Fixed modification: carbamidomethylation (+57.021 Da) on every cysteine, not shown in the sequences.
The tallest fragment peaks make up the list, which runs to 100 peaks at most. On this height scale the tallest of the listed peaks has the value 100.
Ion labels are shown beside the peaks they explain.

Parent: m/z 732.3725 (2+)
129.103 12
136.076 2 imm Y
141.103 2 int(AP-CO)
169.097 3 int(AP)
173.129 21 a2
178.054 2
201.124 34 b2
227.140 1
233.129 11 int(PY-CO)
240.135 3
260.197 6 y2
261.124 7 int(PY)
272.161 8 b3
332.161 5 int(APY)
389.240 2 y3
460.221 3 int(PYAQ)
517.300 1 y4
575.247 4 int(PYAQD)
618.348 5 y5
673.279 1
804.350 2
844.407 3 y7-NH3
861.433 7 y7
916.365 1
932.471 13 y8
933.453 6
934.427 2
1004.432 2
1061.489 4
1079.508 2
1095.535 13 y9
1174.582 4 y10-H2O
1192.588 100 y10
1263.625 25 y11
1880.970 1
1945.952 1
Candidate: SLAPYAQDTQEKL
Conf.: almost certain, 99%
Modifications: none
Calculated mass: 1462.7304 Da
Intensity explained: 87%
Bond coverage: 9 of 12
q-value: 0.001
Source protein: Apolipoprotein A-IV (APOA4, P06727)
Protein positions: 222-234
Taxon: Homo sapiens
Residues whose order the peaks leave open: S1-L2, Q7-D8, K12-L13

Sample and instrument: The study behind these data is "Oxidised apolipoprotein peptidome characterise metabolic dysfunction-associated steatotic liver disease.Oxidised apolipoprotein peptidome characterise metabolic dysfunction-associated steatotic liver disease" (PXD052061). The sample was sourced from Homo sapiens. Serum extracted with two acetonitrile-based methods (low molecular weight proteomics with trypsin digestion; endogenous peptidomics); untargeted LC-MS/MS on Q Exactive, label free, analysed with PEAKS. Experimental condition: material: serum. Take into account that no protease digestion was applied to these peptides. Instrument of acquisition: Q Exactive.